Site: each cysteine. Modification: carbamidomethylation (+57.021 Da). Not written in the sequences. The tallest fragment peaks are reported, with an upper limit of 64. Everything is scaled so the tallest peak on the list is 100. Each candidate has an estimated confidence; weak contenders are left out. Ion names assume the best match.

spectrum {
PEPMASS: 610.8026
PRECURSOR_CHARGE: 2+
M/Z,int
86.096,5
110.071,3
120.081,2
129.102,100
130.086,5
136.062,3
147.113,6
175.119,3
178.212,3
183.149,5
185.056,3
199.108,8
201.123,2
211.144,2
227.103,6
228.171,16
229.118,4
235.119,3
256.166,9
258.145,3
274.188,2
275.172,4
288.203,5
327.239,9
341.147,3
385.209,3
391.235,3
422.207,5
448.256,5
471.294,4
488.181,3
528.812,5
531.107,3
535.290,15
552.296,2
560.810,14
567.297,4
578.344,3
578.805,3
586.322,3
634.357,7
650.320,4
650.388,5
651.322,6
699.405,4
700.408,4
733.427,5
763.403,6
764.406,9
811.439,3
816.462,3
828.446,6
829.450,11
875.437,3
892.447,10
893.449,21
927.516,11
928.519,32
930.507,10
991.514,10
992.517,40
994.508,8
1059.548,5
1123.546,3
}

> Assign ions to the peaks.
  120.08 imm(F)
  129.10 y1-H2O
  130.09 y1-NH3
  147.11 y1
  199.11 a2
  227.10 b2
  341.15 b3
  391.24 y3
  448.26 y4
  488.18 b4
  535.29 y5
  578.81 precursor-CH4SO++
  634.36 y6
  733.43 y7
  816.46 y8-CH4SO
  930.51 y9-CH4SO
  994.51 y9
  1059.55 y10-CH4SO
  1123.55 y10

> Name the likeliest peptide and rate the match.
#1 PENM[Oxidation]VVSGPFK (prob. 99%)